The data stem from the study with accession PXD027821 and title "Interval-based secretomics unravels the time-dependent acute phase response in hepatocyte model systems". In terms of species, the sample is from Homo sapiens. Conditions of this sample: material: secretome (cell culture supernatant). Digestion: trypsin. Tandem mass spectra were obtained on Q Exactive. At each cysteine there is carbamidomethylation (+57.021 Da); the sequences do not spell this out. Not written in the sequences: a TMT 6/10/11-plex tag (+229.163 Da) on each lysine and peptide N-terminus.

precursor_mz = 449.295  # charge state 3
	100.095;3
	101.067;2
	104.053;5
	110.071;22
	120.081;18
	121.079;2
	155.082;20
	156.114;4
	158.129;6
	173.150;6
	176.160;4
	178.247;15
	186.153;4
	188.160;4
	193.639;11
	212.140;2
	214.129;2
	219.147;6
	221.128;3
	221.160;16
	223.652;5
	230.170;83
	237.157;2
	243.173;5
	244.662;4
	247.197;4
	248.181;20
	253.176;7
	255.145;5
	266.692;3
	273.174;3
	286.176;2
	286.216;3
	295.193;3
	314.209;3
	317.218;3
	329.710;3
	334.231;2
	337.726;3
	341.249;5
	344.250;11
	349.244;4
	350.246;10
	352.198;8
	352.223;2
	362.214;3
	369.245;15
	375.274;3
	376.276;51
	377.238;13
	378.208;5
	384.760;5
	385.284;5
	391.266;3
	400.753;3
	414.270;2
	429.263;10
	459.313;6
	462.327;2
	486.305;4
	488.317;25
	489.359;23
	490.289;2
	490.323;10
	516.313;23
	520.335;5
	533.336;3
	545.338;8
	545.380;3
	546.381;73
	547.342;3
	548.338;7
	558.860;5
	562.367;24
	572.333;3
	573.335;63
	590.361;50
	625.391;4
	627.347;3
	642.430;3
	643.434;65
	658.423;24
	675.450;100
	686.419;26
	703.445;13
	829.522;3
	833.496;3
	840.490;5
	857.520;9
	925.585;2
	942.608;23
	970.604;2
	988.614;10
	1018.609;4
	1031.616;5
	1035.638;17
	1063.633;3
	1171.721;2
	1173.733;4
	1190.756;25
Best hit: RFGIPGLK (very high)
Theoretical neutral mass: 1344.8647 Da; Bonds covered: 7 of 7; From protein: 4-hydroxy-2-oxoglutarate aldolase, mitochondrial (HOGA1, Q86XE5); Position in protein: 282-289; Organism: Homo sapiens; Observed mass: 1344.863 Da
Assigned peaks: 120.081 imm. F; 155.082 internal-PG; 193.639 b1²⁺; 230.170 whole tag; 352.223 b4²⁺; 376.276 y1; 400.753 b5²⁺; 429.263 b6²⁺; 489.359 y2; 516.313 b2-NH3; 533.336 b2; 546.381 y3; 562.367 a3; 573.335 b3-NH3; 590.361 b3; 643.434 y4; 675.450 a4; 686.419 b4-NH3; 703.445 b4; 829.522 a6; 840.490 b6-NH3; 857.520 b6; 942.608 a7; 970.604 b7